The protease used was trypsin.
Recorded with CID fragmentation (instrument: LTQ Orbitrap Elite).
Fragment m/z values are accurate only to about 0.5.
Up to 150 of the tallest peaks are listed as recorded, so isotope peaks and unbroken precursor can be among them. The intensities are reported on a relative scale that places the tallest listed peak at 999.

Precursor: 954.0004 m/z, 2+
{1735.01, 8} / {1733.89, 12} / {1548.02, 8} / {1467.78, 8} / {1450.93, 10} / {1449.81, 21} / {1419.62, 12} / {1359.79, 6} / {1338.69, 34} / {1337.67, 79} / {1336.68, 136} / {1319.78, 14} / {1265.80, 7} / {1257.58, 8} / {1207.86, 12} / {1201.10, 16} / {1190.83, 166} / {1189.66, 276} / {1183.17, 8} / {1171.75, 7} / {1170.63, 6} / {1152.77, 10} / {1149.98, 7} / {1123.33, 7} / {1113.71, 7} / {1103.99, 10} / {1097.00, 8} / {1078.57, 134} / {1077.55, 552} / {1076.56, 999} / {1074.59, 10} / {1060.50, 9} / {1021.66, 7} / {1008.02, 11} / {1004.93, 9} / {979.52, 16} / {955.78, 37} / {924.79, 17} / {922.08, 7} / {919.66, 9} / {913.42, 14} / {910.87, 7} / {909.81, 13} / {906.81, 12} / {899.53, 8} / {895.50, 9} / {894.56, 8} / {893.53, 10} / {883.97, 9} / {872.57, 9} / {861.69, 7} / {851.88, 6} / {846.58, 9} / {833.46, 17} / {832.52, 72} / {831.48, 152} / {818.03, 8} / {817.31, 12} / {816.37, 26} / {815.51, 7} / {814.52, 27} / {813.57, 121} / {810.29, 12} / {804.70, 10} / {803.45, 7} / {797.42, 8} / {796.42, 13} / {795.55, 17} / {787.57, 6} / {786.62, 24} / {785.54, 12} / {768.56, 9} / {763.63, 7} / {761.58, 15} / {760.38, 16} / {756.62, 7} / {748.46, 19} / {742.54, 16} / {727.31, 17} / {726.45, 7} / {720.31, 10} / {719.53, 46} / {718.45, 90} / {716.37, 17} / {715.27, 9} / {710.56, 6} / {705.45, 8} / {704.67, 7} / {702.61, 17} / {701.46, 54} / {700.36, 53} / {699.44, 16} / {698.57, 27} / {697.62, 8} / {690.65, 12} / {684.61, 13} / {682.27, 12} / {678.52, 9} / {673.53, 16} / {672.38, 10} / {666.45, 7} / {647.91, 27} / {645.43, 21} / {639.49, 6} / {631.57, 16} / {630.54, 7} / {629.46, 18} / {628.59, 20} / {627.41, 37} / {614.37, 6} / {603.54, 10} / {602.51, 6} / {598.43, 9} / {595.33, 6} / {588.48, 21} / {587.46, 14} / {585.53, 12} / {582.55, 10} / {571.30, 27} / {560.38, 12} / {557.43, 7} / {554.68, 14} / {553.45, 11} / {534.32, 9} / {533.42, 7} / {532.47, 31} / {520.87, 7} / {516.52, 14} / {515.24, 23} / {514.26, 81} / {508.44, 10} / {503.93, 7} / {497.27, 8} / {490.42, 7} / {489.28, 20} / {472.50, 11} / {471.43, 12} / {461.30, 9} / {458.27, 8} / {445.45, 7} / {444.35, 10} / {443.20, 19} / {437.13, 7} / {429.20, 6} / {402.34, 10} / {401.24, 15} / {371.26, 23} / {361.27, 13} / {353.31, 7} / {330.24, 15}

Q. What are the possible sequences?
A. ALADSLFLPYDLVQDAR
Est. probability: 99%
Also possible: nothing close

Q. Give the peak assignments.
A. b4 at 371.26, y4 at 489.28, y4 13C at 490.42, y5 at 588.48, b7-H2O at 700.36, y6 at 701.46, y6 13C at 702.61, b7 at 718.45, b7 13C at 719.53, b8-H2O at 813.57, b8-H2O 13C at 814.52, y7 at 816.37, y7 13C at 817.31, b8 at 831.48, b8 13C at 832.52, y9 at 1076.56, y9 13C at 1077.55, y10 at 1189.66, y10 13C at 1190.83, y11 at 1336.68, y11 13C at 1337.67, y12 at 1449.81, y12 13C at 1450.93

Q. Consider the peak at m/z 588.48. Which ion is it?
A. The ion y5 accounts for m/z 588.48: the last 5 residues (VQDAR), charge 1+.

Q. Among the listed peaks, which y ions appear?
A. y4, y5, y6, y7, y9, y10, y11 and y12.

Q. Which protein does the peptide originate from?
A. Heat shock 70 kDa protein 17 (CFC21_088926, A0A9R1IJW7, Triticum aestivum), residues 105 to 121 (other genes whose proteins hold it: 3).